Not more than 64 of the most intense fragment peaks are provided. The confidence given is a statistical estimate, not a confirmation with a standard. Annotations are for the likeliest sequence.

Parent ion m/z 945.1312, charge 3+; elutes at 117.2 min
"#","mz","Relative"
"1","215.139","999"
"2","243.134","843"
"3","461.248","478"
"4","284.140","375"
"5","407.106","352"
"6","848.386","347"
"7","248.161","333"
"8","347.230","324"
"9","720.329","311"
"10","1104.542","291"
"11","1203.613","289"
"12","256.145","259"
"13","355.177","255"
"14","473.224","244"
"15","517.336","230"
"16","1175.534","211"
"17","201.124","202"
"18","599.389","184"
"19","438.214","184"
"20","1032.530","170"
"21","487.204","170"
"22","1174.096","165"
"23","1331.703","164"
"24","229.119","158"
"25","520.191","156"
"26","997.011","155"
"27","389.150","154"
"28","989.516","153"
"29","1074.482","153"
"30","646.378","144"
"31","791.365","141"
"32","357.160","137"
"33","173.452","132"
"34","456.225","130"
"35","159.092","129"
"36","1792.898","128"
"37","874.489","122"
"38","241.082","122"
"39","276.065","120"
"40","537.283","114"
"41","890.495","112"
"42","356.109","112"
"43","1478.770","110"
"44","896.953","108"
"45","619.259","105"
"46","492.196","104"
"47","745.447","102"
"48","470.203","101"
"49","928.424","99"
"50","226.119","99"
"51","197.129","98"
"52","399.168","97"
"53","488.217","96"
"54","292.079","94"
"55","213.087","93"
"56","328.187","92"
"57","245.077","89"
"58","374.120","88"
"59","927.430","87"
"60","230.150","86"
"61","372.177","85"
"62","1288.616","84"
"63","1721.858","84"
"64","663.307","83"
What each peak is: y2 (248.161), y3 (347.230), y5 (517.336), y6 (646.378), y7 (745.447), y8 (874.489), y9 (989.516), y10 (1104.542), y11 (1203.613), y12 (1331.703), y13 (1478.770), y15 (1721.858), y16 (1792.898), y16^2 (896.953), y18^2 (997.011), y19^2 (1032.530), y21^2 (1174.096), b2 (243.134), b3 (372.177), b4 (487.204), y2-H2O (230.150), a2 (215.139), int. TV (201.124), int. DP (213.087), int. EV (229.119), int. ED (245.077), int. PW-CO (256.145), int. PW (284.140), int. PWA (355.177), int. EED-H2O (356.109), int. EED (374.120), int. DPW (399.168), int. PWAT (456.225), int. DPWA (470.203), immonium W (159.092)
Best match: LEEDPWATVANEFKVDDEVEGIVTK
Conf.: confident
Molecular formula: C126H193N29O45
Theoretical neutral mass: 2832.3705 Da
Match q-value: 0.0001
Protein: 4-hydroxy-3-methylbut-2-enyl diphosphate reductase (ispH, D5RFQ6)
Residues the ladder does not order: L1-E2, P5-W6, T8-V9, N11-E12, G21-I22, T24-K25
Probably co-isolated: MC(+57.02)DLVLDGGFGAFC(+57.02)LTEPGAGSDASAGR, charge 3, m/z 944.42; its peaks: b2 (292.079), b3 (407.106), y5 (461.248), b4 (520.191), b5 (619.259), y7 (663.307), y8 (720.329), y9 (791.365), y10 (848.386), y12 (1074.482), y13 (1175.534), y14 (1288.616)

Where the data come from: Biological source: Fusobacterium nucleatum subsp. nucleatum ATCC 23726. Conditions of this sample: strain: ATCC 23726; material: cells; genome: NZ_CP028109.1. Cleaved with trypsin. Spectra were recorded on Orbitrap Fusion using HCD fragmentation.